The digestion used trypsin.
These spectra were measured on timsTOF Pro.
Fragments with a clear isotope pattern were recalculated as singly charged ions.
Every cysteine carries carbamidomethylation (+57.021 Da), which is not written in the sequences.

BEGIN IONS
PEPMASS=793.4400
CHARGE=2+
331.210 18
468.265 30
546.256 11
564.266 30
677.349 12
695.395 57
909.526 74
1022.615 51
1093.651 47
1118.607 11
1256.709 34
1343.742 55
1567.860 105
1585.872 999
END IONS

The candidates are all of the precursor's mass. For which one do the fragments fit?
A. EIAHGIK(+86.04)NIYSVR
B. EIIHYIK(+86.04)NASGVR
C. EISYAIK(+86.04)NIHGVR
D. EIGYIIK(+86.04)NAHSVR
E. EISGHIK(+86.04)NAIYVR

Option C, EISYAIK(+86.04)NIHGVR. Matched b and y ions: 1 for A, 2 for B, 11 for C, 1 for D and 2 for E.

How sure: 0.90
Assigned peaks: y3 (331.21), y4 (468.27), y6 (695.40), y7 (909.53), y8 (1022.62), y9 (1093.65), y10 (1256.71), y11 (1343.74), b5 (564.27), b6 (677.35), b9 (1118.61), b5-H2O (546.26), p (1585.87)